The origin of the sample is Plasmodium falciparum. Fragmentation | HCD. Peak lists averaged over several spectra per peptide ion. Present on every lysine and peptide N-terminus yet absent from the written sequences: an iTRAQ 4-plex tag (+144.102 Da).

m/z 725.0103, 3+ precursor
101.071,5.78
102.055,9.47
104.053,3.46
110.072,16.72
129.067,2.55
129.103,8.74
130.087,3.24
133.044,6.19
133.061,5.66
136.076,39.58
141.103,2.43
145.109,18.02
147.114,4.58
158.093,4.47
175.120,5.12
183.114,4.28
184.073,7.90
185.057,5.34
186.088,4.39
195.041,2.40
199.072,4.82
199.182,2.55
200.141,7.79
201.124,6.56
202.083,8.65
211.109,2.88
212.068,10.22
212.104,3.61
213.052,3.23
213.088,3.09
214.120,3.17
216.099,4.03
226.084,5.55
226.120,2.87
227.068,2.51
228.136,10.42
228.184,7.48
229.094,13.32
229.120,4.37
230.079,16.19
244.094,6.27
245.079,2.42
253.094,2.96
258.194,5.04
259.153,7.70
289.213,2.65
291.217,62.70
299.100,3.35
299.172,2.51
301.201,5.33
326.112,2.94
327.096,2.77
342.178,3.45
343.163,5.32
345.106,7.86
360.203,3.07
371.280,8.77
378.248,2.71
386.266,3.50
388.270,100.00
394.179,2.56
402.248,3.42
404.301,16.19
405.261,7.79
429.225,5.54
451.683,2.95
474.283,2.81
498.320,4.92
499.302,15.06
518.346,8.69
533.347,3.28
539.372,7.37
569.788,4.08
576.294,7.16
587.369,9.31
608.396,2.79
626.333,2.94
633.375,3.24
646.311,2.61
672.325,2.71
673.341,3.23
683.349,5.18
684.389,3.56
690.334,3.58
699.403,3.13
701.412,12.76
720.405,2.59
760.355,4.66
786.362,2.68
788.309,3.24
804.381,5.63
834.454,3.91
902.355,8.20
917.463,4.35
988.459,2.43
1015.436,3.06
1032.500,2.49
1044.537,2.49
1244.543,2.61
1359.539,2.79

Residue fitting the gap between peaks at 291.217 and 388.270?
The peaks are 97.053 apart, matching proline (P) with residue mass 97.053.

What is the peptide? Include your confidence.
NTS[Phospho]FNNLDNDINAQPK, probability 95%

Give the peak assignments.
101.071 → imm. Q
145.109 → tag ion
259.153 → b1
291.217 → y1
299.172 → int INA
342.178 → int NNL
343.163 → int NLD
345.106 → int DND
360.203 → b2
388.270 → y2
429.225 → b3-H3PO4
498.320 → y3-H2O
499.302 → y3-NH3
576.294 → b4-H3PO4
587.369 → y4
684.389 → y5-NH3
690.334 → b5-H3PO4
701.412 → y5
788.309 → b5
804.381 → b6-H3PO4
902.355 → b6
917.463 → b7-H3PO4
1015.436 → b7
1032.500 → b8-H3PO4
1359.539 → b10